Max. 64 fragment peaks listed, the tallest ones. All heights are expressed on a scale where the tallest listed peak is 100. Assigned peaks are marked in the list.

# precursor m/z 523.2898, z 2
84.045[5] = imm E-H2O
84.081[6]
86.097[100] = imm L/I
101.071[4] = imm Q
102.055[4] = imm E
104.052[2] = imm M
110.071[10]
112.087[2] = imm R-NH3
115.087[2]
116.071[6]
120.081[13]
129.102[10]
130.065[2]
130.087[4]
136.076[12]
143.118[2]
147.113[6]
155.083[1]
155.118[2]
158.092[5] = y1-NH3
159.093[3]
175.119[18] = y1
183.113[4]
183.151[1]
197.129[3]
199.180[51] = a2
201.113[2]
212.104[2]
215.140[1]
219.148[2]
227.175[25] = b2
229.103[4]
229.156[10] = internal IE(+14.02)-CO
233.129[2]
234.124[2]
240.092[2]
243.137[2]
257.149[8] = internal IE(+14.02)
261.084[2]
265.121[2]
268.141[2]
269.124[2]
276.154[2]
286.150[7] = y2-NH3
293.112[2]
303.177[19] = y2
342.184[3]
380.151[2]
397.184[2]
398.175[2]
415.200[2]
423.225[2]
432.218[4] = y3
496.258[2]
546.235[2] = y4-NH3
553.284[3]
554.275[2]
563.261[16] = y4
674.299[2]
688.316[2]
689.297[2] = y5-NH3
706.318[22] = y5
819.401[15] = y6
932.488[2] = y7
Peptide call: LLIE(+14.02)MEQR (highly likely, 90%)
Modifications: methylation on E4
Molecular formula: C45H80N12O14S
Share of listed intensity explained: 70%
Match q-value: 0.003
Residues whose order the peaks leave open: none

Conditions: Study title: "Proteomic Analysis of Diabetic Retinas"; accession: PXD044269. The material is from Mus musculus. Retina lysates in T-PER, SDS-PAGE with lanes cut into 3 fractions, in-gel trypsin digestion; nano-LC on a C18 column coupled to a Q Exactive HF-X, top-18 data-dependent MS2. The protein sample was treated with trypsin for digestion. Fragmentation by HCD.